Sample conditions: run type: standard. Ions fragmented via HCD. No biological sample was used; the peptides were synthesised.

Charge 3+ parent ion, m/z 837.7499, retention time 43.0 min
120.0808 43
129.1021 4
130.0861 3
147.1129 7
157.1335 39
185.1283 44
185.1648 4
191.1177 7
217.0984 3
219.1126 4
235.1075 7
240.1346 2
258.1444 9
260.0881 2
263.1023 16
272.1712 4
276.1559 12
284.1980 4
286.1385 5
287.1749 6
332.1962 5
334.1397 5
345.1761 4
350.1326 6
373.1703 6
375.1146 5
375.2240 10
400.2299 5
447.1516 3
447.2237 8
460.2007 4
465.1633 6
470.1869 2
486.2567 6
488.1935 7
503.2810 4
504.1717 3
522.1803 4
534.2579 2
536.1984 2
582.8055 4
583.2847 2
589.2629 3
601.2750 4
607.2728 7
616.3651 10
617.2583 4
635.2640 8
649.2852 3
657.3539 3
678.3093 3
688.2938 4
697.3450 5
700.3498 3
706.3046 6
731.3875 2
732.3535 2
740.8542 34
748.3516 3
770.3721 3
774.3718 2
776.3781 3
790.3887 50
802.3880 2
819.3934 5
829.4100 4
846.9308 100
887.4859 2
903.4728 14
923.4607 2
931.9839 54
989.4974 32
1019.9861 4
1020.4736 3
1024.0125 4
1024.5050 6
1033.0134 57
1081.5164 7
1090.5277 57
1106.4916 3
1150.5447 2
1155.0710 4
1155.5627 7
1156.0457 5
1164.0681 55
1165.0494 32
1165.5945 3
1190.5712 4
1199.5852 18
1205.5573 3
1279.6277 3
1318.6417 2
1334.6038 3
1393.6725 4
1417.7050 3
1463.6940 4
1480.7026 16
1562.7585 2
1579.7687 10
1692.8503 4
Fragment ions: y1 (147.1129) | y2 (276.1559) | y3 (375.2240) | y4 (503.2810) | y5 (616.3651) | y6 (731.3875) | y7 (887.4859) | y9^2 (582.8055) | y10 (1279.6277) | y11 (1393.6725) | y11^2 (697.3450) | y12 (1480.7026) | y12^2 (740.8542) | y13 (1579.7687) | y13^2 (790.3887) | y14 (1692.8503) | y14^2 (846.9308) | y15^2 (903.4728) | y16^2 (931.9839) | y17^2 (989.4974) | y18^2 (1033.0134) | y19^2 (1090.5277) | y20^2 (1164.0681) | y20^3 (776.3781) | y21^2 (1199.5852) | b2 (185.1283) | b3 (332.1962) | b4 (447.2237) | b5 (534.2579) | b6 (649.2852) | b7 (706.3046) | b8 (819.3934) | y1-H2O (129.1021) | y1-NH3 (130.0861) | y2-H2O (258.1444) | y4-NH3 (486.2567) | y13-NH3 (1562.7585) | y18-H2O^2 (1024.0125) | y18-NH3^2 (1024.5050) | y19-H2O^2 (1081.5164) | y21-H2O^2 (1190.5712) | b7-H2O (688.2938) | a2 (157.1335) | a7 (678.3093) | int AF-CO (191.1177) | int AF (219.1126) | int FD-CO (235.1075) | int SDG (260.0881) | int FD (263.1023) | int GII (284.1980) | int DGI (286.1385) | int AFD (334.1397) | int FDS (350.1326) | int SDGI (373.1703) | int DSDG (375.1146) | int FDSD (465.1633) | imm F (120.0808)
Leading candidate: LAFDSDGIIVSNDNYRDLQVEK (prob. 99%)
Formula: C109H171N29O39; Intensity explained: 82%; Bond coverage: 20 of 21; Order not shown by the fragments: N14-Y15